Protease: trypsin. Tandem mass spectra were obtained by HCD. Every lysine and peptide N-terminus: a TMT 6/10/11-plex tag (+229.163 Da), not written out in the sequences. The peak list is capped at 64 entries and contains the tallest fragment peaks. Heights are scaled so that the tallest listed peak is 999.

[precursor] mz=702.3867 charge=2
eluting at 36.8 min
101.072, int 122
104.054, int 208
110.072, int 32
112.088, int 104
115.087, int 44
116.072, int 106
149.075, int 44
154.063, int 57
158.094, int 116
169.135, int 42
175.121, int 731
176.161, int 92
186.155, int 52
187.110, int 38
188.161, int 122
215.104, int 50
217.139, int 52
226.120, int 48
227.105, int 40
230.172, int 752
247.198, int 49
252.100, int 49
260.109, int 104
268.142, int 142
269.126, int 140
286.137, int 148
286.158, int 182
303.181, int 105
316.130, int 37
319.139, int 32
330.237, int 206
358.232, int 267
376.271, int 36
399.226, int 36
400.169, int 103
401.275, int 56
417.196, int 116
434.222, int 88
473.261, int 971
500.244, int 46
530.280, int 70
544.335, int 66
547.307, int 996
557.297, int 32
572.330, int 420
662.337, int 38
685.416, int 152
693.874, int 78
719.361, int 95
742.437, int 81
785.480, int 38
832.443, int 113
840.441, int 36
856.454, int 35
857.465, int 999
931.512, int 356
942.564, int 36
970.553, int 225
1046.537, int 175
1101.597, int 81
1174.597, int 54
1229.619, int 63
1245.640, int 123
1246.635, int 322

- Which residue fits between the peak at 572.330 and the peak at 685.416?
  Measured gap 113.086 versus residue mass 113.084: a match to leucine or isoleucine (L/I).

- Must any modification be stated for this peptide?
  No modifications to list.

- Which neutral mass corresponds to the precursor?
  1402.759 Da, where the mass equals 2 times (m/z − 1.00728).

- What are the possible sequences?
  QDVLGDLMQR (very strong)

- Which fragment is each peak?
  {"immonium Q": 101.072, "immonium M": 104.054, "immonium R-NH3": 112.088, "y1-NH3": 158.094, "y1": 175.121, "internal-DV-CO": 187.110, "internal-DV": 215.104, "intact tag": 230.172, "internal-MQ": 260.109, "y2-NH3": 286.158, "y2": 303.181, "a1": 330.237, "b1": 358.232, "internal-LGDL": 399.226, "y3-NH3": 417.196, "y3": 434.222, "b2": 473.261, "y4-NH3": 530.280, "a3": 544.335, "y4": 547.307, "b3": 572.330, "y5": 662.337, "b4": 685.416, "parent-NH3++": 693.874, "y6": 719.361, "b5": 742.437, "y7": 832.443, "b6-NH3": 840.441, "b6": 857.465, "y8": 931.512, "b7": 970.553, "y9": 1046.537, "b8": 1101.597}

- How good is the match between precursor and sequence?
  m/z calculated: 702.3793. Resulting error: +10.5 ppm.

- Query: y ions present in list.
  y1, y2, y3, y4, y5, y6, y7, y8 and y9.

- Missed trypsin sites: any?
  None were missed.

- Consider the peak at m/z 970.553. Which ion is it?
  At m/z 970.553 the ion is b7, which denotes the first 7 residues (QDVLGDL), charge 1+.